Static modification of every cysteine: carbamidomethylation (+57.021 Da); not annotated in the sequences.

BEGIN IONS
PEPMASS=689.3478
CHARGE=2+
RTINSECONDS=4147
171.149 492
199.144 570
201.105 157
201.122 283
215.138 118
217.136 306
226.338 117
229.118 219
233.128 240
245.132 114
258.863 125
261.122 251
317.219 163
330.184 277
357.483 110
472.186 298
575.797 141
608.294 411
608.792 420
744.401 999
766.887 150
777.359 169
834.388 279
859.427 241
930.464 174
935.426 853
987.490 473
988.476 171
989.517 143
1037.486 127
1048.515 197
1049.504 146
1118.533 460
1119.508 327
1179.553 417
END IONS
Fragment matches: 171.149 a2; 199.144 b2; 201.122 y2-NH3; 317.219 y3; 330.184 b3; 777.359 y7; 834.388 y8; 935.426 y9; 1048.515 y10; 1179.553 y11
Peptide candidates:
#1 VVMITGDSEEVAK, 0.99
Calculated monoisotopic mass: 1376.6857 Da; Share of listed intensity explained: 37%; Bonds covered: 6 of 12; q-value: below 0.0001; Observed mass: 1376.681 Da
Another precursor seems to contribute: YPMGADPTGQVSR (2+), giving 261.122 b2; 744.401 y7; 859.427 y8; 930.464 y9; 987.490 y10

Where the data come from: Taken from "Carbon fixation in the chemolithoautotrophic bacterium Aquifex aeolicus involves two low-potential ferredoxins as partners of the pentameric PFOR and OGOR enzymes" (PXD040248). The sample under study is from Aquifex aeolicus. Sample conditions: strain: VF5; material: cells; medium: SME mineral medium with thiosulfate under H2/CO2; time: late exponential phase; extract: total protein extract (5% SDS), S-Trap digestion. The enzyme used for digestion was trypsin. The peptide ions were fragmented by HCD; the mass spectrometer was Q Exactive.